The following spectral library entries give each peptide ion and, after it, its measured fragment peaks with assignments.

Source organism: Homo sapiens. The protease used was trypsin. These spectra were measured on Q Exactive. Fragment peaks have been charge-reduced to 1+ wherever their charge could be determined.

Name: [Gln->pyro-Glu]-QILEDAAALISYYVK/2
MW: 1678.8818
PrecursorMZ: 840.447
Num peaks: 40
147.112 5 y1
187.143 4
188.792 3
197.128 6 a2
209.471 4
215.140 5 int. LE-CO
243.133 27 int. LE
245.076 17 int. ED
245.521 4
246.180 10 y2
251.102 5 int. SY
298.103 5 int. EDA-H2O
302.150 9
310.213 5 a3
316.113 7 int. EDA
338.207 41 b3
340.148 8 int. LED-H2O
351.702 5
353.182 6
358.159 47 int. LED
387.153 5 int. EDAA
409.246 19 y3
466.268 6
467.250 27 b4
572.306 25 y4
582.276 57 b5
635.304 6 b6-H2O
653.311 54 b6
659.336 56 y5
706.350 5 b7-H2O
724.353 49 b7
772.422 61 y6
795.391 26 b8
885.511 61 y7
944.427 6
956.541 100 y8
1027.574 68 y9
1098.617 25 y10
1099.641 6
1213.634 39 y11
Conf.: 99%